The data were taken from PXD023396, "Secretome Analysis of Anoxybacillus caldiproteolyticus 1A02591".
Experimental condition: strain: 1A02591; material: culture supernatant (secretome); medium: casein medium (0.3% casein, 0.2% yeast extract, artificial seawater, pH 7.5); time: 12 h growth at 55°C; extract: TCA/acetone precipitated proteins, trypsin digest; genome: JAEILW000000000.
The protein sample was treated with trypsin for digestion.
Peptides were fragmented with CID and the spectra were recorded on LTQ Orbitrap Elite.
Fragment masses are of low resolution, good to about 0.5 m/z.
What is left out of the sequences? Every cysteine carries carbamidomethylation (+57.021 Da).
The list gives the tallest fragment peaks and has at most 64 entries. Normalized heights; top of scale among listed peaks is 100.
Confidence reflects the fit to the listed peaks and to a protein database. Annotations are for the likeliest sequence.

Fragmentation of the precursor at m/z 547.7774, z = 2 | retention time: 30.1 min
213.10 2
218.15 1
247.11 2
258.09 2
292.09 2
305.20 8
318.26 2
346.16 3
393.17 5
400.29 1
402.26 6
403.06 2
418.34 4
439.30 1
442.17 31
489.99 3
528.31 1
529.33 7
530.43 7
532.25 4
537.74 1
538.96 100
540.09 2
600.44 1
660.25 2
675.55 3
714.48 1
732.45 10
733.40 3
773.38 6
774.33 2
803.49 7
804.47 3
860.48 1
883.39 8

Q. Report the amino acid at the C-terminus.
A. That is lysine (K).

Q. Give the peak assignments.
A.
305.20  y3
346.16  b3-17
418.34  y4
529.33  y5-17
532.25  b5-17
538.96  parent-18^2
660.25  b6-17
675.55  y6
732.45  y7
733.40  y7 isotope
773.38  b7-17
774.33  b7-17 isotope
803.49  y8
804.47  y8 isotope

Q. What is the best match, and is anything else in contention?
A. QYAGEQLSAK [high, 99%]

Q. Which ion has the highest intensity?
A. It is parent-18^2 at m/z 538.96: the whole peptide after loss of water.

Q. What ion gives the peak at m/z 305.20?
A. For m/z 305.20, the assignment is y3: the last 3 residues (SAK), charge 1+.

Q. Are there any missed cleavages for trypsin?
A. Zero.

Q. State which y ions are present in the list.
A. y3, y4, y6, y7 and y8.